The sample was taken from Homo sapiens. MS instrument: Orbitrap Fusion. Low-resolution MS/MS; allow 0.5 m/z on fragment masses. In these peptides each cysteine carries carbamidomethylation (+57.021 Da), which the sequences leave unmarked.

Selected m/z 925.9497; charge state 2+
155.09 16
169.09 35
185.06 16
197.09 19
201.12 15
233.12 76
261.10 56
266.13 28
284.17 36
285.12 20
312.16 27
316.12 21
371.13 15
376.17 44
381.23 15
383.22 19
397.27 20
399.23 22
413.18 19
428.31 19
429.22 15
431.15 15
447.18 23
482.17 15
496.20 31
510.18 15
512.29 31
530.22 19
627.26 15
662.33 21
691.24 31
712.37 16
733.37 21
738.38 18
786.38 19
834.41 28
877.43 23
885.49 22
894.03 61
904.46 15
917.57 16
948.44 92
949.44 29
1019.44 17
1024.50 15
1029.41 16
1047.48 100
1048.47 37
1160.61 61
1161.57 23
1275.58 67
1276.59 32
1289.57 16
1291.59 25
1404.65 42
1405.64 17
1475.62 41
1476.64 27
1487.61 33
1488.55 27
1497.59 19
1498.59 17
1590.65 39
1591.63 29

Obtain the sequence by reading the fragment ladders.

Since the precursor at m/z 925.9497 has charge 2+, its neutral mass is 1849.885 Da.

y fragments, read from the C-terminus, starting with one water and one proton (19.018):
y? 155.09: +136.07 = a gap that this step does not resolve
y? 284.17: +129.08 = E
y? 399.23: +115.06 = D
y? 496.20: +96.97 = P
y? 662.33: +166.13 = a gap that this step does not resolve
y? 733.37: +71.04 = A
y? 834.41: +101.04 = T
y? 948.44: +114.03 = N
y? 1047.48: +99.04 = V
y? 1160.61: +113.13 = L/I
y? 1275.58: +114.97 = D
y? 1404.65: +129.07 = E
y? 1475.62: +70.97 = A
y? 1590.65: +115.03 = D
From the last y ion up to MH+: 260.24 = a gap consistent with E + M, or F + L/I, or L/I + M(+15.99), or P + Y

Reading from the N-terminal end, the b series starts at a proton (1.007):
b2 261.10: +260.09 = a gap consistent with E + M, or F + L/I, or L/I + M(+15.99), or P + Y
b3 376.17: +115.07 = D
b4 447.18: +71.01 = A
b6 691.24: +244.06 = a gap consistent with D + E, or F + P, or L/I + M, or M(+15.99) + P

Combined: <gap 260.09>DAEDLVNTA<gap 166.13>PDE<gap 136.07>. These steps give only the mass of each gap. Any L could be I.

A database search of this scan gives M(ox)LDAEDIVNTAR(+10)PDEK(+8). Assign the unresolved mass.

M(ox)L weighs 260.119, for the gap of 260.09.
R(+10) weighs 166.109, for the gap of 166.13.
K(+8) weighs 136.109, for the gap of 136.07.
Its calculated mass is 1849.885 Da, and the precursor gives 1849.885.

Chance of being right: 0.99
Ions assigned: 1047.48 = y_9+, 948.44 = y_8+, 233.12 = a_2+, 1275.58 = y_11+, 1160.61 = y_10+, 261.10 = b_2+, 376.17 = b_3+, 1404.65 = y_12+, 1475.62 = y_13+, 1590.65 = y_14+, 1048.47 = y_9+ 13C, 284.17 = y_2+, 1276.59 = y_11+ 13C, 691.24 = b_6+, 496.20 = y_4+, 949.44 = y_8+ 13C, 1591.63 = y_14+ 13C, 266.13 = y_2-H2O+, 834.41 = y_7+, 1476.64 = y_13+ 13C, 1161.57 = y_10+ 13C, 447.18 = b_4+, 399.23 = y_3+, 662.33 = y_5+, 733.37 = y_6+, 786.38 = b_7-H2O+, 738.38 = y_13++, 1405.64 = y_12+ 13C, 1029.41 = y_9-H2O+, 155.09 = y_1+, 381.23 = y_3-H2O+